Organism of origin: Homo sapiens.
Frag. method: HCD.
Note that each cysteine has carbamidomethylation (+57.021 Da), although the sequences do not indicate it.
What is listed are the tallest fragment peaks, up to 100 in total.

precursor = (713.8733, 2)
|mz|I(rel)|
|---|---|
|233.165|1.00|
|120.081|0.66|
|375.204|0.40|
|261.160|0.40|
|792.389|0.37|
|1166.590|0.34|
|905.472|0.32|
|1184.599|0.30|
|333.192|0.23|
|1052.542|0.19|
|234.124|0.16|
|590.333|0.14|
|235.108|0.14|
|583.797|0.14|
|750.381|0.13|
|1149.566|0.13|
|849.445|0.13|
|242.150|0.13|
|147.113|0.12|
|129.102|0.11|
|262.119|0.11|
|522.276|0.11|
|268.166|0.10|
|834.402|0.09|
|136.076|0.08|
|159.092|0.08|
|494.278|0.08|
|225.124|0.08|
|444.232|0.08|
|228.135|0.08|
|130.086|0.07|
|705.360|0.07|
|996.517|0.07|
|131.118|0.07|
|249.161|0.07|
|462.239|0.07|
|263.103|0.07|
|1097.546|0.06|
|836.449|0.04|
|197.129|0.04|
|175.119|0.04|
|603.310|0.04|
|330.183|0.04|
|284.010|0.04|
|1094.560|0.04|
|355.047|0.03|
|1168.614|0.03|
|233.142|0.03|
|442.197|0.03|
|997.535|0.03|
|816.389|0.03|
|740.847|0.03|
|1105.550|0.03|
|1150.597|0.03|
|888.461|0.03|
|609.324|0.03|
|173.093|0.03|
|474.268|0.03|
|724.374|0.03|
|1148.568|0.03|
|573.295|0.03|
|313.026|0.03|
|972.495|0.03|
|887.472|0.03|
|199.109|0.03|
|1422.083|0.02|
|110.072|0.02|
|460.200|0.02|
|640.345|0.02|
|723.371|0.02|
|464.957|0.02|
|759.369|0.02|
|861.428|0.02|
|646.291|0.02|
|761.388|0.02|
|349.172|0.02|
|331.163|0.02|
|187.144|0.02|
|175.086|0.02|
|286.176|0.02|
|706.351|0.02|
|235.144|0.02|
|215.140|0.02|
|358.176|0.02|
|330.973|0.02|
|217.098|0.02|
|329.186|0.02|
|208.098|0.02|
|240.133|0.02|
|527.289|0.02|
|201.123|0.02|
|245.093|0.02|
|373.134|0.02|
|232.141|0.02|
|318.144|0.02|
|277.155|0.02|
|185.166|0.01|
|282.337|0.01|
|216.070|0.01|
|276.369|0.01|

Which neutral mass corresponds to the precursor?
Take the m/z, subtract 1.00728, multiply what remains by 2, and you get 1425.732 Da.

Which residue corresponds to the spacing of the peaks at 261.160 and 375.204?
For a gap of 114.044, the match is asparagine (N), with residue mass 114.043.

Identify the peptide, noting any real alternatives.
FINFISDKEWK
Match confidence: 0.99

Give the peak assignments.
- 233.165: a2
- 120.081: F immonium
- 375.204: b3
- 261.160: b2
- 792.389: y6
- 1166.590: y9
- 905.472: y7
- 333.192: y2
- 1052.542: y8
- 234.124: int. NF-CO
- 590.333: y4
- 583.797: y9++
- 1149.566: y9-NH3
- 147.113: y1
- 129.102: y1-H2O
- 262.119: int. NF
- 522.276: b4
- 159.092: W immonium
- 494.278: a4
- 444.232: y3-H2O
- 228.135: int. IN
- 130.086: y1-NH3
- 705.360: y5
- 462.239: y3
- 1094.560: b9
- 888.461: y7-NH3
- 1148.568: y9-H2O
- 573.295: y4-NH3
- 887.472: y7-H2O
- 640.345: y10++
- 331.163: int. SDK
- 358.176: b3-NH3
- 201.123: int. IS

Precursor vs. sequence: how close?
The m/z should be 713.8719 in theory, so the error is +2.0 ppm.

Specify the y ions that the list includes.
y1, y2, y3, y4, y5, y6, y7, y8, y9 and y10.

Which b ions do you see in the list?
b2, b3, b4 and b9.

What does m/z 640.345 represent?
What appears at m/z 640.345 is y10++, namely the last 10 residues (INFISDKEWK), charge 2+.